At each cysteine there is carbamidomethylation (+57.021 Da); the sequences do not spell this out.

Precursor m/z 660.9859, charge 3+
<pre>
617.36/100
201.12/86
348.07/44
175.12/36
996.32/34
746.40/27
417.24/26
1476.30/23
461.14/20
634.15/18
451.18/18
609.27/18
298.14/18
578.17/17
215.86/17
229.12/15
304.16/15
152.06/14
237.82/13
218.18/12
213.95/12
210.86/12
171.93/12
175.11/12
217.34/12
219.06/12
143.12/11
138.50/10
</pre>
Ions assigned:
- 175.12: y1
- 201.12: a2
- 229.12: b2
- 304.16: y2
- 417.24: y3
- 451.18: int. YASE
- 617.36: y5
- 746.40: y6
Best match: DLVENYASEDVESIIER (90%)
PTMs: none; Backbone bonds with an ion: 6 of 16; Neutral mass: 1979.936 Da; Order not shown by the fragments: D1-L2, V3-V11, S13-I14

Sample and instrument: Sample conditions: organism: Bacillus sp. Protease: trypsin.